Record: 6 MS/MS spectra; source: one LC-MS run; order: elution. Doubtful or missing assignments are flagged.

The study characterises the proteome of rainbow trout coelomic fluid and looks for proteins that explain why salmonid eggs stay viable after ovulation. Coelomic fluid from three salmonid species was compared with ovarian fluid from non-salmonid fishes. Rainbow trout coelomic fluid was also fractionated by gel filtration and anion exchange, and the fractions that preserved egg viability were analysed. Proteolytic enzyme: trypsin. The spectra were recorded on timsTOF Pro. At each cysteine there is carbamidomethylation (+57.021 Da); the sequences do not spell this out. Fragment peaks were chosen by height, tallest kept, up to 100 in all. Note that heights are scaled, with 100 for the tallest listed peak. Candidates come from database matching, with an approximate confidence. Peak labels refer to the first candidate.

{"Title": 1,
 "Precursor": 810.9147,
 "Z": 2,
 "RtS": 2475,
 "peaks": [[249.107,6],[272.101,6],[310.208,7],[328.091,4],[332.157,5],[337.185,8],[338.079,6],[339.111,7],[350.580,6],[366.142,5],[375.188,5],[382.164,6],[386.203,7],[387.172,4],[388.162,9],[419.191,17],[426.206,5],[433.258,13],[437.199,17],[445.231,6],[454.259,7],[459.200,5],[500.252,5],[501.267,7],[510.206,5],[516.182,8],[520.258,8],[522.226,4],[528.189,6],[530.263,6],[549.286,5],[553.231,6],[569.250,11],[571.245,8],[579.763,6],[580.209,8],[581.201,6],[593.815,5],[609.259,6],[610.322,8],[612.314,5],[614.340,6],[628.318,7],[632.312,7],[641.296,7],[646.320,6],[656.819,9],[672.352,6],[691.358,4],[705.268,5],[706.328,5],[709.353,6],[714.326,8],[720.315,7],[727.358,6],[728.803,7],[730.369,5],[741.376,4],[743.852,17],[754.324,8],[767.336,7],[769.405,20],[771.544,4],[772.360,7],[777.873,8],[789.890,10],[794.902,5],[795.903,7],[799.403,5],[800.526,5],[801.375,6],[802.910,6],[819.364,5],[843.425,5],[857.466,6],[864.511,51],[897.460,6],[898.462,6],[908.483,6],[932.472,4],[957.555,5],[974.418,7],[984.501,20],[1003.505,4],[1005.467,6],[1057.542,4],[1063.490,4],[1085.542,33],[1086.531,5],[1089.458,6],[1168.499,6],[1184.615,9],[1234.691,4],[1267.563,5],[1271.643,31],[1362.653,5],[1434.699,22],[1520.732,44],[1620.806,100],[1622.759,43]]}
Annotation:
| m/z | ion |
|---|---|
| 769.405 | y6+ |
| 897.460 | y7+ +Q |
| 984.501 | y8+ +S |
| 1085.542 | y9+ +T |
| 1184.615 | y10+ +V |
| 1271.643 | y11+ +S |
| 1434.699 | y12+ +Y |
| 437.199 | b4+ |
| 614.340 | y5-H2O+ |
| 709.353 | y12-NH3++ |
| 332.157 | b3-H2O+ |
| 419.191 | b4-H2O+ |
| 706.328 | b7-H2O+ |
| 1620.806 | precursor+ |
| 375.188 | int(SVTS) |
| 898.462 | y7+ iso1 |
Likeliest peptide: VSYSVTSQHTGWIR (0.99)
Calculated mass: 1619.8056 Da
Measured neutral mass: 1619.815 Da
Residues the ladder does not order: V1-S2, H9-R14

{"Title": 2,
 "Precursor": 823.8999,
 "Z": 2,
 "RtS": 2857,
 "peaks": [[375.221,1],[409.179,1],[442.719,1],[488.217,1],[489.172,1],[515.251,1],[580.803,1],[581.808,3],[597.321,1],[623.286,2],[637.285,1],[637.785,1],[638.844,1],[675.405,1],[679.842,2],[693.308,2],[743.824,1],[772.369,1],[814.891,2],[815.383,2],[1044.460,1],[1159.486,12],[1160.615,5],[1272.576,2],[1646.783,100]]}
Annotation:
| m/z | ion |
|---|---|
| 375.221 | y3+ +VEK |
| 1044.460 | b8+ |
| 1159.486 | b9+ +D |
| 1272.576 | b10+ +I |
| 814.891 | precursor-H2O++ |
| 815.383 | precursor-NH3++ |
| 1646.783 | precursor+ |
Likeliest peptide: CLRPCEIDDIVEK (0.90)
Calculated mass: 1645.7804 Da
Measured neutral mass: 1645.785 Da
Residues the ladder does not order: C1-D8, V11-K13

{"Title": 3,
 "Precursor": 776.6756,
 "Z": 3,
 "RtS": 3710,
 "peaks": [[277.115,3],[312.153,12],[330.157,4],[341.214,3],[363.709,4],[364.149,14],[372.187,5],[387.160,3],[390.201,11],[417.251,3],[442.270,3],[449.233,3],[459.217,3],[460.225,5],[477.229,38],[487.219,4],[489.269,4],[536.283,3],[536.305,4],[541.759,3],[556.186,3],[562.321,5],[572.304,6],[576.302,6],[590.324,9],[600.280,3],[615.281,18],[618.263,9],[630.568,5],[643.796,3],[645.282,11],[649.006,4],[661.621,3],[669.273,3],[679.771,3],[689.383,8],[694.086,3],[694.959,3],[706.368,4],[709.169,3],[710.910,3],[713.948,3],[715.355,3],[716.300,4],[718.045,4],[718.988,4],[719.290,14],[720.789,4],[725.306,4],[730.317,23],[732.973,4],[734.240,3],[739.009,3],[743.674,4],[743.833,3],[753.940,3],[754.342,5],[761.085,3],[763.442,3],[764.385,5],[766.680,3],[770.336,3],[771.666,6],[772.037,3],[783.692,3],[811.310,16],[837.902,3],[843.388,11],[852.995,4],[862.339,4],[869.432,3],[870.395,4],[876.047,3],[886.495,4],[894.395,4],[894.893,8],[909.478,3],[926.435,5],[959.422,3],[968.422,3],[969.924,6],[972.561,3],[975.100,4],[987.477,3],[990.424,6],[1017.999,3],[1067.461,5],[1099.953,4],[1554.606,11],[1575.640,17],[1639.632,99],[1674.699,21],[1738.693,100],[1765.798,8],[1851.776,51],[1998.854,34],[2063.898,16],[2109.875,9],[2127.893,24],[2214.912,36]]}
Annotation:
| m/z | ion |
|---|---|
| 615.281 | y5+ |
| 730.317 | y6+ +D |
| 843.388 | y7+ +L |
| 990.424 | y8+ +M(ox) |
| 618.263 | y10++ +MN |
| 719.290 | y12++ +SD |
| 1639.632 | y14+ +SD |
| 1738.693 | y15+ +V |
| 1851.776 | y16+ +L |
| 1998.854 | y17+ +F |
| 2127.893 | y18+ +E |
| 2214.912 | y19+ +S |
| 477.229 | b4+ |
| 590.324 | b5+ +L |
| 689.383 | b6+ +V |
| 926.435 | y8-CH4SO+ |
| 811.310 | y14-H2O++ |
| 1674.699 | y15-CH4SO+ |
| 2063.898 | y18-CH4SO+ |
| 2109.875 | y18-H2O+ |
| 312.153 | b3-H2O+ |
| 459.217 | b4-H2O+ |
| 572.304 | b5-H2O+ |
| 562.321 | a5+ |
| 277.115 | int(EF) |
| 364.149 | int(SEF) |
| 390.201 | int(EFL) |
| 489.269 | int(EFLV) |
Likeliest peptide: ISEFLVSDSDMNM(ox)LDHSSER (0.95)
Calculated mass: 2327.0046 Da
Measured neutral mass: 2327.005 Da
Residues the ladder does not order: S7-D8, S9-D10, M11-N12, H16-R20

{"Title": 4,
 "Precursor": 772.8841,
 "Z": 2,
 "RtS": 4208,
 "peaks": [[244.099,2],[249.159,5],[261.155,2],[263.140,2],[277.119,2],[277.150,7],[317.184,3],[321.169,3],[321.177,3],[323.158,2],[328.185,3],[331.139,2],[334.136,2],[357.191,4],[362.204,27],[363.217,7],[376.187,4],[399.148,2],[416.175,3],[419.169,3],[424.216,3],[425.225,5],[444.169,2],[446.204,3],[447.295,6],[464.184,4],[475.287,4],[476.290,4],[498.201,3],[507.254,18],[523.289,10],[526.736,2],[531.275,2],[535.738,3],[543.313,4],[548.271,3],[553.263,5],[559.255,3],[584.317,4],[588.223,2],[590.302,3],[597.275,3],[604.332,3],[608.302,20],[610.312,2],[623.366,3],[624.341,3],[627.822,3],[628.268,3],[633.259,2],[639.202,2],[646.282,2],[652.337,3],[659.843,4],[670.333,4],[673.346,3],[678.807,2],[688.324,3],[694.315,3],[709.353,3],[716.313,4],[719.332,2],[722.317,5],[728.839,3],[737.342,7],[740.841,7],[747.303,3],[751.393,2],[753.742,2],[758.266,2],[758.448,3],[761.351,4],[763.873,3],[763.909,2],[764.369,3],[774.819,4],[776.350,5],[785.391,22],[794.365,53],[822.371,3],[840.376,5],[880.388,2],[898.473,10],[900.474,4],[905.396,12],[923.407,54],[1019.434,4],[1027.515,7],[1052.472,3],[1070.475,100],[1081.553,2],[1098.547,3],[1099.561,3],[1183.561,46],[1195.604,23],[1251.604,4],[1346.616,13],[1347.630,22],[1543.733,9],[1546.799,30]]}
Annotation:
| m/z | ion |
|---|---|
| 321.177 | y3+ +SSK |
| 507.254 | y4+ +W |
| 608.302 | y5+ +T |
| 737.342 | y6+ +E |
| 794.365 | y7+ +G |
| 923.407 | y8+ +E |
| 1070.475 | y9+ +F |
| 535.738 | y9++ |
| 1183.561 | y10+ +L |
| 1346.616 | y11+ +Y |
| 362.204 | b3+ +VVY |
| 475.287 | b4+ +L |
| 751.393 | b6+ +FE |
| 590.302 | y5-H2O+ |
| 719.332 | y6-H2O+ |
| 776.350 | y7-H2O+ |
| 905.396 | y8-H2O+ |
| 1052.472 | y9-H2O+ |
| 526.736 | y9-H2O++ |
| 447.295 | a4+ |
| 763.873 | precursor-H2O++ |
| 764.369 | precursor-NH3++ |
| 263.140 | int(VY) |
| 277.119 | int(FE) |
| 334.136 | int(FEG) |
| 523.289 | int(VYLF) |
| 553.263 | int(YLFE) |
Likeliest peptide: VVYLFEGETWSSK (0.99)
Calculated mass: 1543.7559 Da
Measured neutral mass: 1543.754 Da
Residues the ladder does not order: S11-K13

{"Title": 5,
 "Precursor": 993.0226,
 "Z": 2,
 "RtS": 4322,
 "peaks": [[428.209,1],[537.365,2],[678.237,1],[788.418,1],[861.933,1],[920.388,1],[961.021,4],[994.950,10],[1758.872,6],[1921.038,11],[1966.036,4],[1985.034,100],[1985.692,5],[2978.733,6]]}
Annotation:
| m/z | ion |
|---|---|
| 1758.872 | y16+ |
| 961.021 | precursor-CH4SO++ |
| 1985.034 | precursor+ |
Likeliest peptide: IILSHSATDFLLDAM(ox)PPK (0.60)
Measured neutral mass: 1984.031 Da

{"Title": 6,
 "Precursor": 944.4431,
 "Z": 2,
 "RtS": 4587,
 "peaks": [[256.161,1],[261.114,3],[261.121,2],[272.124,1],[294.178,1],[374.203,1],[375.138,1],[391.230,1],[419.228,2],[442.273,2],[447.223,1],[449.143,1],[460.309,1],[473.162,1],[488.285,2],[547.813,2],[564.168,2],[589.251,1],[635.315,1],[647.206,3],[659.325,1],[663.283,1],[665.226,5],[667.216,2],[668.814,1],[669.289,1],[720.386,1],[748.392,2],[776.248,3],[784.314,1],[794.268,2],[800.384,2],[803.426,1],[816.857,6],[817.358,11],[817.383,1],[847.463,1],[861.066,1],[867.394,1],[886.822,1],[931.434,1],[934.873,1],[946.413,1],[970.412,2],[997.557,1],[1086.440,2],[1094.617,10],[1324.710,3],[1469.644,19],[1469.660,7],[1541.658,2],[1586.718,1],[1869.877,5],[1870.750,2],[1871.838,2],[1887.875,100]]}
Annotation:
| m/z | ion |
|---|---|
| 294.178 | y2+ +FK |
| 669.289 | y5+ +EDM |
| 784.314 | y6+ +D |
| 970.412 | y8+ +SV |
| 1469.644 | y13+ |
| 816.857 | y14++ +Y |
| 256.161 | b3+ +GVV |
| 419.228 | b4+ +Y |
| 803.426 | b8+ |
| 391.230 | a4+ |
| 817.358 | y14++ iso1 |
Likeliest peptide: GVVYPSSLDSVDEDMFK (0.90)
Calculated mass: 1886.8608 Da
Measured neutral mass: 1886.872 Da
Residues the ladder does not order: G1-V3, P5-L8, S10-V11, E13-M15, F16-K17